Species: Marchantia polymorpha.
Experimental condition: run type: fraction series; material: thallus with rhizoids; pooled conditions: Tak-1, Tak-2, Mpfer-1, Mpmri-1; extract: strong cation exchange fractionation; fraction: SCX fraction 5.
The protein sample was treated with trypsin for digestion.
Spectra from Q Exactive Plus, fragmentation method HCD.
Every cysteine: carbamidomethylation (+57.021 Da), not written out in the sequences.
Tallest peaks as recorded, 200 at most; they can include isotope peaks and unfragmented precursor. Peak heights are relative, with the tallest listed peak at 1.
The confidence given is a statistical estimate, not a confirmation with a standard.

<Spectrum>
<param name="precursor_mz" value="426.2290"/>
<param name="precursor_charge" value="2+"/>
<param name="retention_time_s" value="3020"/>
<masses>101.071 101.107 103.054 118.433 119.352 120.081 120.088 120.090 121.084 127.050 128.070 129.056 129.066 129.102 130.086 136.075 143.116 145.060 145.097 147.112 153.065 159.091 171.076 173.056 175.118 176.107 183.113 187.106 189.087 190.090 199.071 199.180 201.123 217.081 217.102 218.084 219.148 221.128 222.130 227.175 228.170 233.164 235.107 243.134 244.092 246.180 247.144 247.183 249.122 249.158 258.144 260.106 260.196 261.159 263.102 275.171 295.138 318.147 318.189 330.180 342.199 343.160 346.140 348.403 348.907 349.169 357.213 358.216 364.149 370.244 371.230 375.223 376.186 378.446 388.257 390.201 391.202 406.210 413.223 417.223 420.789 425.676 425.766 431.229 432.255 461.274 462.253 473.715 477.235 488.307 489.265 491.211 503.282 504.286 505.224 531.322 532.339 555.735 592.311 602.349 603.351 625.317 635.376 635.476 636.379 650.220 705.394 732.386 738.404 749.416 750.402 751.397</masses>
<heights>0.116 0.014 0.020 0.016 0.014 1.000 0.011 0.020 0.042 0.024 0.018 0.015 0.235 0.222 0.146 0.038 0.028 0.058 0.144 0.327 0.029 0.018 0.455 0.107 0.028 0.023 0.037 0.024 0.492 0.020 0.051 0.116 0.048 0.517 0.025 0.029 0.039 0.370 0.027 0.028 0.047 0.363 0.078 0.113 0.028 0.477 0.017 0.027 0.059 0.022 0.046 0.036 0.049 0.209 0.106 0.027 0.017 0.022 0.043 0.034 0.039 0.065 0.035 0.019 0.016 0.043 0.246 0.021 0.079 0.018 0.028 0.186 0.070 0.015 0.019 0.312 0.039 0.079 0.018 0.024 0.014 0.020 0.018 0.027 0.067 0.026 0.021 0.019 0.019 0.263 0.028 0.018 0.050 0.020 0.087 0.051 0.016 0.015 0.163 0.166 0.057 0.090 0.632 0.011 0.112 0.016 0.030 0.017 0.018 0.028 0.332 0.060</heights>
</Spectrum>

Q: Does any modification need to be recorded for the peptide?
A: No modification to report.

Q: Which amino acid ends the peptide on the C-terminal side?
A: That is lysine (K).

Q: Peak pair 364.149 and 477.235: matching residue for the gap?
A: Peak-to-peak difference 113.086; matches leucine or isoleucine (L/I), residue mass 113.084.

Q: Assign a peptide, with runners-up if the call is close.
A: TDFIEVK [99%]

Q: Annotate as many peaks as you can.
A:
147.11  y1+
246.18  y2+
375.22  y3+
488.31  y4+
635.38  y5+
318.19  y5++
750.40  y6+
217.08  b2+
364.15  b3+
477.24  b4+
129.10  y1-H2O+
130.09  y1-NH3+
228.17  y2-H2O+
357.21  y3-H2O+
732.39  y6-H2O+
199.07  b2-H2O+
346.14  b3-H2O+
189.09  a2+
417.22  precursor-H2O++
233.16  internal FI-CO
235.11  internal DF-CO
243.13  internal IE
261.16  internal FI
263.10  internal DF
342.20  internal IEV
376.19  internal DFI
390.20  internal FIE
505.22  internal DFIE
101.11  imm K
120.08  imm F
121.08  imm F iso1
190.09  a2+ iso1
218.08  b2+ iso1
247.18  y2+ iso1
358.22  y3-H2O+ iso1
391.20  internal FIE iso1
636.38  y5+ iso1

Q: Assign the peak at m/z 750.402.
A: At m/z 750.402 the ion is y6+, which denotes the last 6 residues (DFIEVK), charge 1+.

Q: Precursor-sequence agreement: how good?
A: Expected m/z 426.2291; deviation -0.2 ppm.

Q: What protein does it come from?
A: Ubiquitin-conjugating enzyme E2C-binding protein (AXG93_3036s1390, A0A176W8R7), residues 110 to 116.

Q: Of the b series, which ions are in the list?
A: b2, b3 and b4.